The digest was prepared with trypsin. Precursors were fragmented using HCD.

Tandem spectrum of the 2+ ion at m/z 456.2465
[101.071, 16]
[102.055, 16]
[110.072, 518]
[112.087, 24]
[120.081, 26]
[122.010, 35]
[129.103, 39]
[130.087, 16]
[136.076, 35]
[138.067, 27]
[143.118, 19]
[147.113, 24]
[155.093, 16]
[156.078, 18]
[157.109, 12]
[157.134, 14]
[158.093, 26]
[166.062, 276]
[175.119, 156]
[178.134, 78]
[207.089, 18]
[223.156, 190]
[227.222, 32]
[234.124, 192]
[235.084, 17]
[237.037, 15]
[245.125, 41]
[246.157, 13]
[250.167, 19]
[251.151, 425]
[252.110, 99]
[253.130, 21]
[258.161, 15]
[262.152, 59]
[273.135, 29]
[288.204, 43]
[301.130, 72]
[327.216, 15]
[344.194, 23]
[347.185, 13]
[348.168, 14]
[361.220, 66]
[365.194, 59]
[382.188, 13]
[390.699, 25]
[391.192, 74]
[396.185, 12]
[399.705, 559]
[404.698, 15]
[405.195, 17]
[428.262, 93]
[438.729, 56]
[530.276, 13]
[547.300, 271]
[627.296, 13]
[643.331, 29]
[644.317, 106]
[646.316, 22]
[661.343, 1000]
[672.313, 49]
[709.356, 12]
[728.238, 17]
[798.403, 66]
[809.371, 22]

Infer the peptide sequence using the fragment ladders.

From precursor m/z 456.2465 and charge 2+, the neutral mass comes to 910.478 Da.

y ladder (C-terminus first), start = water + proton (19.018):
y1 175.119: +156.101 = R
y2 262.152: +87.033 = S
y3 361.220: +99.068 = V
y4 547.300: +186.080 = W
y5 661.343: +114.043 = N
y6 798.403: +137.060 = H
From the final y ion to the full peptide (MH+): 113.08 = L/I

Reading the b ions from the N-terminus, with a proton (1.007) as the start:
b2 251.151: +250.144 = tentatively H + L/I, order unknown
b3 365.194: +114.043 = N

The matching peptide is LHNWVSR; 910.477 Da is its calculated mass. These steps cannot tell L from I.

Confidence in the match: 99%
Assignments: 661.343 = y5; 399.705 = y6++; 110.072 = immonium H; 251.151 = b2; 547.300 = y4; 223.156 = a2; 175.119 = y1; 644.317 = y5-NH3; 252.110 = int HN; 391.192 = y6-NH3++; 301.130 = int NW; 361.220 = y3; 798.403 = y6; 262.152 = y2; 365.194 = b3; 245.125 = y2-NH3; 643.331 = y5-H2O; 273.135 = int NW-CO; 158.093 = y1-NH3; 390.699 = y6-H2O++; 112.087 = immonium R-NH3; 344.194 = y3-NH3; 348.168 = b3-NH3; 530.276 = y4-NH3; 347.185 = b3-H2O; 157.109 = y1-H2O